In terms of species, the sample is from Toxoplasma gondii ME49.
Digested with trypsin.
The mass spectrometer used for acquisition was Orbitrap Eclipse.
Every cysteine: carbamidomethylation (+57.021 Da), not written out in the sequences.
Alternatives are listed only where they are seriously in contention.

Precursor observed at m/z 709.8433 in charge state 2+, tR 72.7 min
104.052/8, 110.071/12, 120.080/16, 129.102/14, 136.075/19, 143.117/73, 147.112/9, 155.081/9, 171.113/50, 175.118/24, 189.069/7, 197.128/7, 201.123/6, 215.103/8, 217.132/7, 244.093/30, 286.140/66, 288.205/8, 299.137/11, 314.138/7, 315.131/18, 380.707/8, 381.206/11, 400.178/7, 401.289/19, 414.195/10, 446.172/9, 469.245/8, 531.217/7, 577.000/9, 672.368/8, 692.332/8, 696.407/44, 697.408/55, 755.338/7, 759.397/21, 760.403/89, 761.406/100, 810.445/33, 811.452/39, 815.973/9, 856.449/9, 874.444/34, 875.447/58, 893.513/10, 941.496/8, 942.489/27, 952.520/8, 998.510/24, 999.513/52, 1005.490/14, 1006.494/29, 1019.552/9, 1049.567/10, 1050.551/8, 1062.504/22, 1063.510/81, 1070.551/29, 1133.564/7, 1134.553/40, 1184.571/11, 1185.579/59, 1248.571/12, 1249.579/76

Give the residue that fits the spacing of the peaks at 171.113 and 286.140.
Measured gap 115.027 versus residue mass 115.027: a match to aspartate (D).

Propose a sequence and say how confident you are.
{"AVDAGMNPM(+15.99)DLLR": "99%"}

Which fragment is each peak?
M immonium 104.052
a2 143.117
b2 171.113
y1 175.118
int DAG 244.093
b3 286.140
y2 288.205
y6^2 380.707
y3 401.289
b5 414.195
y6-CH4SO 696.407
y6 760.403
y7-CH4SO 810.445
y7-H2O 856.449
y7 874.444
y9-CH4SO 998.510
y8 1005.490
y9 1062.504
y10 1133.564
y11-CH4SO 1184.571
y11 1248.571